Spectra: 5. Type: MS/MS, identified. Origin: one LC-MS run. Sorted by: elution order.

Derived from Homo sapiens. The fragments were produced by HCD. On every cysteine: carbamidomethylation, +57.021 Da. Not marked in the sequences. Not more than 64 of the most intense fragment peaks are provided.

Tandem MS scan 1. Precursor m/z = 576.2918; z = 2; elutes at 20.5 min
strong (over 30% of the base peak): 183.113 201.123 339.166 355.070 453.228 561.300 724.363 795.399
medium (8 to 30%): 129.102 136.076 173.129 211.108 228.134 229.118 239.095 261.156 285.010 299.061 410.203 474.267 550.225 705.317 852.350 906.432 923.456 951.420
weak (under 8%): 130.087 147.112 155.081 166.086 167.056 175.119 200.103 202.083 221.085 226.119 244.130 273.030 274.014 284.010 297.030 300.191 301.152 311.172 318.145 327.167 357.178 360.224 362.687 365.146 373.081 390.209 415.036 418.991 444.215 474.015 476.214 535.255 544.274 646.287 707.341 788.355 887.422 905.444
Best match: EVQAYSNVNK
P(correct): 99%
Explained peaks: y1-H2O (129.10), y1-NH3 (130.09), immonium Y (136.08), y1 (147.11), int(QA) (200.10), a2 (201.12), int(SN) (202.08), b2-H2O (211.11), int(VQ) (228.13), b2 (229.12), y2-NH3 (244.13), y2 (261.16), int(SNV) (301.15), b3-H2O (339.17), b3 (357.18), y3 (360.22), y6^2 (362.69), int(YSN) (365.15), b4-H2O (410.20), y8-H2O^2 (453.23), y4 (474.27), y5-NH3 (544.27), y5 (561.30), y6-NH3 (707.34), y6 (724.36), y7 (795.40), y8-H2O (905.44), y8-NH3 (906.43), y8 (923.46)

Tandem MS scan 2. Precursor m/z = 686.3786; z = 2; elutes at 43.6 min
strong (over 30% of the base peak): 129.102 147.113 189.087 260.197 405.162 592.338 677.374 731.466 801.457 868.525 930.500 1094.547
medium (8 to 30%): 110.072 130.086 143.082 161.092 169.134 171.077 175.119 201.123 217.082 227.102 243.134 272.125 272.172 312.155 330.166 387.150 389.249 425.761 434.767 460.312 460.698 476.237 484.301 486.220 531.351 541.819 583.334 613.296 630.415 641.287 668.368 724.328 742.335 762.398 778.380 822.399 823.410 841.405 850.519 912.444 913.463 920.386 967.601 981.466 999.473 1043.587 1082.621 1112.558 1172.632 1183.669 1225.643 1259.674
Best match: STTDVHTVASLLK
P(correct): 99%
Explained peaks: immonium H (110.07), y1-H2O (129.10), y1-NH3 (130.09), y1 (147.11), a2 (161.09), b2-H2O (171.08), b2 (189.09), int(TV) (201.12), int(TD) (217.08), y2 (260.20), b3-H2O (272.13), b4-H2O (387.15), b4 (405.16), y8-H2O^2 (425.76), y8^2 (434.77), y4 (460.31), y9^2 (484.30), b5-H2O (486.22), y5 (531.35), y10^2 (541.82), y11-H2O^2 (583.33), y11^2 (592.34), a6 (613.30), y6 (630.42), b6 (641.29), precursor-H2O^2 (677.37), b7-H2O (724.33), y7 (731.47), b7 (742.34), b8 (841.41), y8-H2O (850.52), y8 (868.53), b9 (912.44), y9 (967.60), b10-H2O (981.47), b10 (999.47), y10 (1082.62), b11-H2O (1094.55), b11 (1112.56), y11 (1183.67), b12 (1225.64)

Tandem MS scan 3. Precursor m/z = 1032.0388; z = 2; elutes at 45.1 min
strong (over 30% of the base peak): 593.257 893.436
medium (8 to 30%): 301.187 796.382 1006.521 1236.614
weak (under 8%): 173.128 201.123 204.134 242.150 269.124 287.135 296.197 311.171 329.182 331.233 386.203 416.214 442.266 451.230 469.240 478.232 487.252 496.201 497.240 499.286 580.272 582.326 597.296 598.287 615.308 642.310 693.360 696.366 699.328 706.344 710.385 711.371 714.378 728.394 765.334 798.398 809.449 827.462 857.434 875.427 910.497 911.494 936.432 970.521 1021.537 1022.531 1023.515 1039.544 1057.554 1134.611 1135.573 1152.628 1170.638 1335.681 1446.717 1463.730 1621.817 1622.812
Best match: ISLQGTQVTELPPGPEDPGK
P(correct): 95%
Explained peaks: a2 (173.13), b2 (201.12), y2 (204.13), int(LQ) (242.15), int(QGT-H2O) (269.12), int(QGT) (287.14), b3-H2O (296.20), y3 (301.19), int(SLQ-H2O) (311.17), int(SLQ) (329.18), int(SLQG) (386.20), y4 (416.21), b4 (442.27), int(PPGPE) (478.23), int(PGPED) (496.20), b5 (499.29), b6-H2O (582.33), int(PPGPED) (593.26), y6 (642.31), y7 (699.33), b7-H2O (710.39), b7-NH3 (711.37), b7 (728.39), y8 (796.38), b8-H2O (809.45), b8 (827.46), y9 (893.44), b9-H2O (910.50), b9-H2O iso1 (911.49), y10 (1006.52), precursor-NH3^2 (1023.52), b10-H2O (1039.54), b10 (1057.55), y11 (1135.57), b11-H2O (1152.63), b11 (1170.64), y12 (1236.61), y13 (1335.68), y14-NH3 (1446.72), y14 (1463.73), y16 (1621.82), y16 iso1 (1622.81)

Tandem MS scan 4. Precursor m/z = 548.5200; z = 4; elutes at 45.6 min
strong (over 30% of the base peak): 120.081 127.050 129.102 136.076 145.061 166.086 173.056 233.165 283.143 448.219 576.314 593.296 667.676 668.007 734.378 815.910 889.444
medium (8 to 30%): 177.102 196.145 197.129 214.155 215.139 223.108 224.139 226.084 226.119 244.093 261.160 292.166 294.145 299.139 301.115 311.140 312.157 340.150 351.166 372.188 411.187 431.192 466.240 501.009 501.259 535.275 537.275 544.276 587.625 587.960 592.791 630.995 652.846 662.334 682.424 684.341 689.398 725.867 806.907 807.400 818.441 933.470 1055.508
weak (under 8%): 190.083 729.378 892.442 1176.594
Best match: GDQLFYYKDKDEIKPQGF
P(correct): 90%
Explained peaks: immonium F (120.08), immonium Y (136.08), a2 (145.06), y1 (166.09), b2 (173.06), y2 (223.11), int(PQ) (226.12), int(LF-CO) (233.17), int(DQ) (244.09), int(LF) (261.16), int(FY-CO) (283.14), int(YK) (292.17), b3 (301.12), int(FY) (311.14), y3 (351.17), y4-NH3 (431.19), y4 (448.22), y13^3 (544.28), y5 (576.31), y14^3 (593.30), y15^3 (631.00), y11^2 (652.85), y6 (689.40), y12-NH3^2 (725.87), y12^2 (734.38), y13-H2O^2 (806.91), y13-NH3^2 (807.40), y13^2 (815.91), y7 (818.44), y14^2 (889.44), y8 (933.47), y10 (1176.59)

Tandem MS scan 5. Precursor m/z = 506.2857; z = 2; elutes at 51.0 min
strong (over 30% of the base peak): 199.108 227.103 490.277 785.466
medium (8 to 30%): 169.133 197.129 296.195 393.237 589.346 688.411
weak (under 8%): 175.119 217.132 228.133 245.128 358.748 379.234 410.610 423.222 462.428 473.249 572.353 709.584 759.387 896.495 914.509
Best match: PEPVVPFAR
P(correct): 99%
Explained peaks: int(PV-CO) (169.13), y1 (175.12), int(PV) (197.13), a2 (199.11), int(PF-CO) (217.13), b2 (227.10), int(PF) (245.13), int(PVV) (296.20), y7^2 (393.24), b4 (423.22), y4-NH3 (473.25), y4 (490.28), y5 (589.35), y6 (688.41), y7 (785.47), y8-H2O (896.50), y8 (914.51)